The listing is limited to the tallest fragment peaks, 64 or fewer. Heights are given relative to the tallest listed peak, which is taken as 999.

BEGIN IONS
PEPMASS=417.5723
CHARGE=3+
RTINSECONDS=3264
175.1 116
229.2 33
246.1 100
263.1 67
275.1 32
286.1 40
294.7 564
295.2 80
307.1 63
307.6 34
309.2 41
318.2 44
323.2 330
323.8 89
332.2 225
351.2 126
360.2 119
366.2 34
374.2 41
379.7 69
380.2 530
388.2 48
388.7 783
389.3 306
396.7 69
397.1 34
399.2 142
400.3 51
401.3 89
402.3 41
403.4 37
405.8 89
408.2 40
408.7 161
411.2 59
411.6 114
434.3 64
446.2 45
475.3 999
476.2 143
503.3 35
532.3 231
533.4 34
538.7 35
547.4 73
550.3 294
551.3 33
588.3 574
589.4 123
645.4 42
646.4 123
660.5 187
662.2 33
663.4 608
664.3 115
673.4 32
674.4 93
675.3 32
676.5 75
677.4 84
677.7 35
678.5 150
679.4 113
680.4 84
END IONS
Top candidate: (tmtpro)-SASILDNAR (99%)
Elemental formula: C46[13C]7H92N14[15N]2O18 | Theoretical neutral mass: 1249.6951 Da | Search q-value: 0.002
Assigned peaks: 175.1: y1; 246.1: y2; 360.2: y3; 475.3: y4; 588.3: y5; 294.7: y5²⁺; 351.2: y6²⁺; 550.3: b3; 663.4: b4; 332.2: b4²⁺; 388.7: b5²⁺; 503.3: b7²⁺; 532.3: b3-H2O; 645.4: b4-H2O; 323.2: b4-H2O²⁺; 411.6: parent-H2O³⁺; 476.2: y4 13C; 533.4: b3-H2O 13C; 551.3: b3 13C; 589.4: y5 13C; 664.3: b4 13C

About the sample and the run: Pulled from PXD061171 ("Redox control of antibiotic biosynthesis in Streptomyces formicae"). The sample originates from Streptomyces formicae. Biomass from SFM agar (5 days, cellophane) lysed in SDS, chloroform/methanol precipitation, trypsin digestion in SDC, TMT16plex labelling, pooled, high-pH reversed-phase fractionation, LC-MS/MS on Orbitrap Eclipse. The sample: material: whole-cell biomass; medium: SFM agar; time: 5 days growth. Proteins were proteolysed with trypsin. The instrument in this experiment was Orbitrap Eclipse; ions were fragmented by CID. Expect fragment mass errors of up to 0.5 m/z.